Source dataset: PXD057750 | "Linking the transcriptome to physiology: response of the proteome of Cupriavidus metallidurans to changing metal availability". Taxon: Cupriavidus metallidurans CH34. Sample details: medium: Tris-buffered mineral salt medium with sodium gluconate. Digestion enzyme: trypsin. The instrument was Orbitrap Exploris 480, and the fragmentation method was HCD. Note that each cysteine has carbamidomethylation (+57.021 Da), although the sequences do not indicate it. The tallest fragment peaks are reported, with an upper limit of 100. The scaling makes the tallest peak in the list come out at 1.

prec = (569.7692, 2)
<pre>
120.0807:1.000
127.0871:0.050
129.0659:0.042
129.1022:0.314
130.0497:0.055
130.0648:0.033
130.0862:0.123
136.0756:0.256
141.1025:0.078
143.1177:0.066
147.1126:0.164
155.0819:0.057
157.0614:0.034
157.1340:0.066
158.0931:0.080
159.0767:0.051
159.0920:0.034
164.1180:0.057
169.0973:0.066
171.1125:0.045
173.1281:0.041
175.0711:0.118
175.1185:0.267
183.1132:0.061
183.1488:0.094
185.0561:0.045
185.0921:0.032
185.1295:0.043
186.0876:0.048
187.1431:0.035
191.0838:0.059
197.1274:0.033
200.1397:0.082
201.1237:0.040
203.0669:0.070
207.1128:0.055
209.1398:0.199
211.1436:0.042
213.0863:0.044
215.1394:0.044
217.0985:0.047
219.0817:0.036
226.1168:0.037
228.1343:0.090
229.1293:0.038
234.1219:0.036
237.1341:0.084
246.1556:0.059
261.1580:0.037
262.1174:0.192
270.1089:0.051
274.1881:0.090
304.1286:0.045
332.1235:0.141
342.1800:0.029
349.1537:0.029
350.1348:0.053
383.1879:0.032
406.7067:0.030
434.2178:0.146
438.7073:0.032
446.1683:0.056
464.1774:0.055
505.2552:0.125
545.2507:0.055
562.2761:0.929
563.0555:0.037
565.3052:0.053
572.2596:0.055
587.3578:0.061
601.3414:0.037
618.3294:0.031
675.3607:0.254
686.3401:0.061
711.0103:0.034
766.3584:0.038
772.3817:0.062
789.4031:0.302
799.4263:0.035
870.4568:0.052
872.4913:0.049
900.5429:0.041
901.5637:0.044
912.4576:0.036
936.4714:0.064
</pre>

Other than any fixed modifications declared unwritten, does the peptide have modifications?
No, none.

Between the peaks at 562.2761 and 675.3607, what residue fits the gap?
Observed difference: 113.0846. Matching residue: leucine or isoleucine (L/I). Residue mass: 113.0841.

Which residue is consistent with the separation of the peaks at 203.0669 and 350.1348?
Peak-to-peak difference 147.0679; matches phenylalanine (F), residue mass 147.0684.

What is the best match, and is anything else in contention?
DSFNIGAGMAR - very strong, 99%

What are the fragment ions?
120.08 F immonium, 562.28 y6+, 789.40 y8+, 175.12 y1+, 675.36 y7+, 262.12 int(FN), 434.22 y4+, 332.12 b3-H2O+, 505.26 y5+, 175.07 a2+, 228.13 int(NI), 200.14 int(NI-CO), 158.09 y1-NH3+, 203.07 b2+, 143.12 int(IG-CO), 936.47 y9+, 772.38 y8-NH3+, 246.16 y2+, 446.17 b4-H2O+, 464.18 b4+, 545.25 y6-NH3+, 350.13 b3+, 186.09 int(GAG), 171.11 int(IG), 185.06 b2-H2O+, 129.07 int(GA), 229.13 y2-NH3+, 234.12 int(FN-CO)

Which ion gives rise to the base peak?
m/z 120.0807, ion F immonium, the immonium ion of phenylalanine.